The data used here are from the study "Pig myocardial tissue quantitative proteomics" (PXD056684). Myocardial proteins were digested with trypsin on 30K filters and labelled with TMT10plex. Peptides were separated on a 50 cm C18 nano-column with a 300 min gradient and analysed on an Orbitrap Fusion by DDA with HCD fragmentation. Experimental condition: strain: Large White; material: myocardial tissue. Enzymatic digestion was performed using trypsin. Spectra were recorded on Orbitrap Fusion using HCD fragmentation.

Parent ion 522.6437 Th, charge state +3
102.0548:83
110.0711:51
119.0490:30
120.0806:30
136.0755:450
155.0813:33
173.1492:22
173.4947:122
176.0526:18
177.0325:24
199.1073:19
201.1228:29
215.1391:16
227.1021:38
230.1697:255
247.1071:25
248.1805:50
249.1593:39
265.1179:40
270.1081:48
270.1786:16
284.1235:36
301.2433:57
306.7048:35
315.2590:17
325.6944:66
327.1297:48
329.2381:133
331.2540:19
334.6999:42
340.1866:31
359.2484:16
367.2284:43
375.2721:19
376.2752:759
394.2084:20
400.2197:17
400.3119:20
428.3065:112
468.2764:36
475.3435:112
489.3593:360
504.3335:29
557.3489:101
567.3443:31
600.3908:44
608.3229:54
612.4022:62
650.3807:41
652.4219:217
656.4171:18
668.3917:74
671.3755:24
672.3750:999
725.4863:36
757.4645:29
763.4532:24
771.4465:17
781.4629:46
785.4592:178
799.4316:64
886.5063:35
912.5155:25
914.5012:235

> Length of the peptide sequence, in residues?
It has 9 residues.

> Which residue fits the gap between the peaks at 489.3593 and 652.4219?
Here the gap is 163.0626, a match for tyrosine (Y) with its residue mass of 163.0633.

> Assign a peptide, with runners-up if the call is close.
(tmt)-VVEDIEYLK(tmt) [very strong, 99%]

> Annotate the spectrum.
{"376.2752": "y1+", "489.3593": "y2+", "652.4219": "y3+", "781.4629": "y4+", "329.2381": "b1+", "428.3065": "b2+", "557.3489": "b3+", "672.3750": "b4+", "785.4592": "b5+", "914.5012": "b6+", "359.2484": "y1-NH3+", "763.4532": "y4-H2O+", "301.2433": "a1+", "400.3119": "a2+", "757.4645": "a5+", "886.5063": "a6+", "102.0548": "imm(E)", "136.0755": "imm(Y)", "230.1697": "intact tag"}

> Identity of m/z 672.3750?
Peak at m/z 672.3750, assigned b4+: the first 4 residues (VVED), charge 1+.